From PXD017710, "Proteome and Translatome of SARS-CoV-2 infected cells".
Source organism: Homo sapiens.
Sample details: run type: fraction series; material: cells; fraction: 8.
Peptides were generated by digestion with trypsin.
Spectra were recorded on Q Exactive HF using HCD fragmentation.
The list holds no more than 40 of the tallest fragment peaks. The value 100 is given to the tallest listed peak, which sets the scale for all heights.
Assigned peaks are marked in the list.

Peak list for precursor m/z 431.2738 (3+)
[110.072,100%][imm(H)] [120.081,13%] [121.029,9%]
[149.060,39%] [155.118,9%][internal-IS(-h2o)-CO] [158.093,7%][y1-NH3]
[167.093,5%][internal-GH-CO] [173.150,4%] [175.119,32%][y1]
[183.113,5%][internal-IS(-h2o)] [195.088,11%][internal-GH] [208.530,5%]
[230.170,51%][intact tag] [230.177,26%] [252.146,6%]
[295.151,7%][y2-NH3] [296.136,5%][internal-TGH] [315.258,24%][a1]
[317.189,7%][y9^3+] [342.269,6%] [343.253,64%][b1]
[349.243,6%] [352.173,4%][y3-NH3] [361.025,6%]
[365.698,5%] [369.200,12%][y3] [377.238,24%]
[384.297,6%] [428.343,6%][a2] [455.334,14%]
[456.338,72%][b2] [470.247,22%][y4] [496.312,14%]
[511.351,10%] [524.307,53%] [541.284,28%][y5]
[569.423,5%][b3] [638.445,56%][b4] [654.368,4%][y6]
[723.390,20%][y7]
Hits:
- (tmt)-ILIS(-h2o)LATGHR (0.90)
Modified residues: a TMT 6/10/11-plex tag on the N-terminus and dehydration on S4; Molecular formula: C56[13C]4H103N16[15N]O14; Monoisotopic mass: 1290.7975 Da; Precursor mass error: +1.6 ppm; Matched intensity: 69%; Bonds covered: 8 of 9; Organism: Homo sapiens; Observed mass: 1290.800 Da; Order taken from the database: G8-H9